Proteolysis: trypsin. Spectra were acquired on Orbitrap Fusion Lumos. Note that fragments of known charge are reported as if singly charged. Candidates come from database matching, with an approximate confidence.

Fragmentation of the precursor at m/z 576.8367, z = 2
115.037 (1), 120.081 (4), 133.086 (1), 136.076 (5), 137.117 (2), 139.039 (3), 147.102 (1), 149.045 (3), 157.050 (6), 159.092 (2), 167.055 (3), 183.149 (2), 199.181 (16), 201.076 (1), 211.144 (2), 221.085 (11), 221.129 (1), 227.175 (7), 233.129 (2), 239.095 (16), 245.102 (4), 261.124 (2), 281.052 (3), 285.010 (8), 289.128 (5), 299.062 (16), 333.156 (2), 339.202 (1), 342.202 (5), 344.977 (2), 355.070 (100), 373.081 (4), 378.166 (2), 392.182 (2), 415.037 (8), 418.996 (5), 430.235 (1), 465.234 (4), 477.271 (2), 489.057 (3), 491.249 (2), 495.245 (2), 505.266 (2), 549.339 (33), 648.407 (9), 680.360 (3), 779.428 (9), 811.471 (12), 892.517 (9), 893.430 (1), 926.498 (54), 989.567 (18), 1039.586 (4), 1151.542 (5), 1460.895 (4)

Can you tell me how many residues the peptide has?
It contains 10 residues.

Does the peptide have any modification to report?
Yes. Reportable: a heavy SILAC label on R10.

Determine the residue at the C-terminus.
Arginine, i.e. R.

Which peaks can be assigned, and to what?
| m/z | ion |
|---|---|
| 339.202 | y3 +GPR[+10.0083] |
| 549.339 | y5 +PI |
| 648.407 | y6 +V |
| 811.471 | y7 +Y |
| 926.498 | y8 +D |
| 1039.586 | y9 +L |
| 227.175 | b2 +LL |
| 342.202 | b3 +D |
| 505.266 | b4 +Y |
| 199.181 | a2 |
| 477.271 | a4 |
| 378.166 | internal DYV |
| 392.182 | internal LDY |
| 491.249 | internal LDYV |
| 136.076 | imm Y |

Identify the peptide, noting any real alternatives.
LLDYVPIGPR[+10.0083], almost certain, 99%

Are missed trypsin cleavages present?
No.